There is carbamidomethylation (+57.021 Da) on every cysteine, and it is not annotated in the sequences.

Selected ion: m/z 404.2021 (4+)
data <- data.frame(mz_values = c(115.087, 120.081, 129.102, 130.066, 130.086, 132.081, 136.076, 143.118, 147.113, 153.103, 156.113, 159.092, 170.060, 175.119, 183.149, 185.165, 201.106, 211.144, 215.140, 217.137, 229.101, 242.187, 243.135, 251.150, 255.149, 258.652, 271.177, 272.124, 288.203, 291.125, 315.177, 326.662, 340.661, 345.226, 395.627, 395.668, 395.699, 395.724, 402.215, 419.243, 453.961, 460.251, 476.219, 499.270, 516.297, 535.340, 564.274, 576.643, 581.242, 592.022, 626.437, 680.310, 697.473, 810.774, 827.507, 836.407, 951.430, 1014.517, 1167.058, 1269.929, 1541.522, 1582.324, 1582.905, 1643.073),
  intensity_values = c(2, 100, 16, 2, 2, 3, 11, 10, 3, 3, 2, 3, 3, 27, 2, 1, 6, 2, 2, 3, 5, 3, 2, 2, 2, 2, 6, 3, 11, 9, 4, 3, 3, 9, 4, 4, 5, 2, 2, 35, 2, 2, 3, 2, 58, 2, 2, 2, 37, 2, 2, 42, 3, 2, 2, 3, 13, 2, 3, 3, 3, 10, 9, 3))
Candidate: HRDGDVVGDFPMLR (0.99)
Chemical formula: C69H108N22O21S
Backbone bonds with an ion: 8 of 13
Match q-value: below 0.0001
Precursor neutral mass: 1612.779 Da
Order taken from the database: H1-D5, V7-G8
Fragment annotation: 175.119 (y1 +R), 288.203 (y2 +L), 419.243 (y3 +M), 516.297 (y4 +P), 258.652 (y4++), 581.242 (b5), 291.125 (b5++), 680.310 (b6 +V), 340.661 (b6++), 836.407 (b8 +VG), 951.430 (b9 +D), 476.219 (b9++), 271.177 (y2-NH3), 402.215 (y3-NH3), 499.270 (y4-NH3), 201.106 (internal-PM-CO), 229.101 (internal-PM), 272.124 (internal-GDV), 120.081 (immonium F)

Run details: The sample was taken from Schistosoma mansoni. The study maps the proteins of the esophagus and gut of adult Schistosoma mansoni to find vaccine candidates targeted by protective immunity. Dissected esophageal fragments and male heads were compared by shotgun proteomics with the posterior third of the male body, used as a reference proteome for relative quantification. The proteins were cleaved with trypsin.